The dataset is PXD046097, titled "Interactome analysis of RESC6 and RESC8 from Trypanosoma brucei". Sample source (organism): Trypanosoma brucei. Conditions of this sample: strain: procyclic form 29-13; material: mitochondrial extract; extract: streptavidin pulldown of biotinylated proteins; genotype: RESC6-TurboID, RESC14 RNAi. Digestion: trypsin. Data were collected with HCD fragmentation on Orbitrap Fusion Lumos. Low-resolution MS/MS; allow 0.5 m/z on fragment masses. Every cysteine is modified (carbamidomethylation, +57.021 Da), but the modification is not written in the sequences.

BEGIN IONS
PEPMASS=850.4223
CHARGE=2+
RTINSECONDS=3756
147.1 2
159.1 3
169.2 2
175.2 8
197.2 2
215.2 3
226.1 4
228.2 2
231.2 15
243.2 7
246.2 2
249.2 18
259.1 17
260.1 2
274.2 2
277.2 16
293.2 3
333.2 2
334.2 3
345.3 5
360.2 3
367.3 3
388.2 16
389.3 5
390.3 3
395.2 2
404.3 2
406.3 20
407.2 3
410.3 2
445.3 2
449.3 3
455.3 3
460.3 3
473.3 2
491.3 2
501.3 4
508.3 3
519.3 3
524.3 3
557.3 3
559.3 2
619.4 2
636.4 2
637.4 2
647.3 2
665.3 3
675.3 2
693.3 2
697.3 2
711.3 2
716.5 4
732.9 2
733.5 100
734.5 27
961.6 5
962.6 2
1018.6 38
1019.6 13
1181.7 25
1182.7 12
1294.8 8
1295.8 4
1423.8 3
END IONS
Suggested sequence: EFELYGLDPQYAVR (0.99)
Elemental formula: C79H114N18O24
Precursor mass error: +2.8 ppm
Intensity explained: 78%
Source protein: ATP-dependent RNA helicase (Tb04.1H19.1490, D6XFK8)
Position in protein: 625-638
Taxon: Trypanosoma brucei
Assignments: 175.2 = y1 | 249.2 = a2 | 259.1 = b2-18 | 274.2 = y2 | 277.2 = b2 | 345.3 = y3 | 388.2 = b3-18 | 389.3 = b3-18 isotope | 406.3 = b3 | 407.2 = b3 isotope | 501.3 = b4-18 | 508.3 = y4 | 519.3 = b4 | 619.4 = y5-17 | 636.4 = y5 | 665.3 = b5-17 | 716.5 = y6-17 | 733.5 = y6 | 734.5 = y6 isotope | 961.6 = y8 | 962.6 = y8 isotope | 1018.6 = y9 | 1019.6 = y9 isotope | 1181.7 = y10 | 1182.7 = y10 isotope | 1294.8 = y11 | 1295.8 = y11 isotope | 1423.8 = y12